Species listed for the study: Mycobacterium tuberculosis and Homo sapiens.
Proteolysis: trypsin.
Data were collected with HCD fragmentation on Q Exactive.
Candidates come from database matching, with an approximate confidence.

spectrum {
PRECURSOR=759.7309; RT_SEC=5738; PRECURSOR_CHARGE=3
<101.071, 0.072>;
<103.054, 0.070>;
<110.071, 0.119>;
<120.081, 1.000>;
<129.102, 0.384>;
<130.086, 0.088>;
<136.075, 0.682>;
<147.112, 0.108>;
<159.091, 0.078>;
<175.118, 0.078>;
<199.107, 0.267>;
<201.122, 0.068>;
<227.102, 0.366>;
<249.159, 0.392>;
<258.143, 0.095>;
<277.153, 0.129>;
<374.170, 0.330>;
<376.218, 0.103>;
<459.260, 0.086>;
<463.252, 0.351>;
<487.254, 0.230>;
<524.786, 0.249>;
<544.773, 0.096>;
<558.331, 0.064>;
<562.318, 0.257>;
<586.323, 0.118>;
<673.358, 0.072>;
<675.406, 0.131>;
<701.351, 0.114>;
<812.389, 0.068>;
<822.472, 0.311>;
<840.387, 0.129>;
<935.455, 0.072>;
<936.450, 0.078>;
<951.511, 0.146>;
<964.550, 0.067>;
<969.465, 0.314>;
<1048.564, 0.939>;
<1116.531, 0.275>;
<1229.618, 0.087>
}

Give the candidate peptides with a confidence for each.
LYGEKTYNFLPEFLVSTQK
P(correct): 99%
Could also be: none

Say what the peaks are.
{"y1": 147.112, "y3": 376.218, "y4": 463.252, "y5": 562.318, "y6": 675.406, "y7": 822.472, "y8": 951.511, "y9": 1048.564, "y9 2+": 524.786, "b2": 277.153, "b8": 969.465, "b9": 1116.531, "b10": 1229.618, "y1-H2O": 129.102, "y1-NH3": 130.086, "y2-NH3": 258.143, "a2": 249.159, "internal PE-CO": 199.107, "internal PE": 227.102, "internal PEF": 374.170, "internal FLPE": 487.254, "internal PEFLV": 586.323, "internal PEFLVS": 673.358, "immonium Q": 101.071, "immonium F": 120.081, "immonium Y": 136.075}